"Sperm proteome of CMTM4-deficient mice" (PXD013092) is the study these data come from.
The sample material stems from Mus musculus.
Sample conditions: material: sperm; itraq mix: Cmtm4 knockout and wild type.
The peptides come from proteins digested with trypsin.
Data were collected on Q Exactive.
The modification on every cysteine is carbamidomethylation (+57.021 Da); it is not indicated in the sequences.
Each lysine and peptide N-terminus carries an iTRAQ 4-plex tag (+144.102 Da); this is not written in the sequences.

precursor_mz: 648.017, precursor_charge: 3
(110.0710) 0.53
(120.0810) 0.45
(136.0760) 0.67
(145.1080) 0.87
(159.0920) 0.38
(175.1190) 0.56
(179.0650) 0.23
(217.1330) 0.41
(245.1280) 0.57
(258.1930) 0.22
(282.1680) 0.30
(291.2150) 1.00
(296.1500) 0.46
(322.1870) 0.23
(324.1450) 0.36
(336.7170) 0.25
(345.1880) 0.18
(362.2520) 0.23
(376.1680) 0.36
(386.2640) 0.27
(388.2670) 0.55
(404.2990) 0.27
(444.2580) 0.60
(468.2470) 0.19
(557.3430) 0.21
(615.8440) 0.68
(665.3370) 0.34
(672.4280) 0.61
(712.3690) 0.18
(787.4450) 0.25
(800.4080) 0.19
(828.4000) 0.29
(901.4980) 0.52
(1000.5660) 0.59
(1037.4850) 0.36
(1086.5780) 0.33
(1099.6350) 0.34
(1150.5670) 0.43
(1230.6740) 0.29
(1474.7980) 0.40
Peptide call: HWPFMVVNDAGRPK
Est. probability: 99%
Also possible: none in contention
Matched intensity: 59%
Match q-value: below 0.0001
Interpreted peaks:
  110.0710 Imm-H
  120.0810 Imm-F
  145.1080 tag ion
  159.0920 Imm-W
  217.1330 int PF-CO
  245.1280 int PF
  282.1680 b1
  291.2150 y1
  336.7170 y5++
  376.1680 int PFM
  388.2670 y2
  468.2470 b2
  615.8440 y10++
  672.4280 y5
  712.3690 b4
  901.4980 y7
  1000.5660 y8
  1099.6350 y9
  1230.6740 y10
  1474.7980 y12